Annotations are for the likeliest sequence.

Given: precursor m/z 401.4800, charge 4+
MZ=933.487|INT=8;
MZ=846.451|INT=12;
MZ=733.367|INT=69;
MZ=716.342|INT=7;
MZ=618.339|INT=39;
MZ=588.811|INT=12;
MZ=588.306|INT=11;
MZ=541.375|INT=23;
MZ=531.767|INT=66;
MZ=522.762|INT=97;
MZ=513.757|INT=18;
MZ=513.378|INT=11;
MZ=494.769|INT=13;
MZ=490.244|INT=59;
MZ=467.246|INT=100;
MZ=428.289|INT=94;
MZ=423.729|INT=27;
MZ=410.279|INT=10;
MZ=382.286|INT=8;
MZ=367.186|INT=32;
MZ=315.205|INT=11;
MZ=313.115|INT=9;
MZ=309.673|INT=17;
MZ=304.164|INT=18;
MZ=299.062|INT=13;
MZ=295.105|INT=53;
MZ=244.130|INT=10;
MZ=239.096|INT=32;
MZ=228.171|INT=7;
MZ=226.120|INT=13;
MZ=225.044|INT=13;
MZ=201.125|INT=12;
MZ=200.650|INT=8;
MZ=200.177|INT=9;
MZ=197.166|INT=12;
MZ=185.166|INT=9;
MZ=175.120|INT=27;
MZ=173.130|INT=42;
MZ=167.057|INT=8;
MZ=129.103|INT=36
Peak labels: {"175.120": "y1 +R", "304.164": "y2 +E", "490.244": "y3 +W", "618.339": "y4 +K", "309.673": "y4++", "733.367": "y5 +D", "367.186": "y5++", "846.451": "y6 +L", "423.729": "y6++", "933.487": "y7 +S", "467.246": "y7++", "531.767": "y8++ +E", "588.306": "y9++ +L", "228.171": "b2 +KV", "315.205": "b3 +S", "428.289": "b4 +I", "541.375": "b5 +L", "716.342": "y5-NH3", "522.762": "y8-H2O++", "410.279": "b4-H2O", "200.177": "a2", "513.378": "a5", "173.130": "internal-SI-CO", "201.125": "internal-SI", "244.130": "internal-DK", "588.811": "y9++ iso1"}
Ranked matches:
* KVSILESLDKWER	0.99
Mods: none
Molecular formula: C72H119N19O22
Calculated mass: 1601.8777 Da
Error: +8.2 ppm
From protein: cAMP-dependent protein kinase type I-alpha regulatory subunit (PRKAR1A, P10644)
Neutral mass: 1601.891 Da

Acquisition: The material is from Homo sapiens. MS/MS fragmentation: HCD.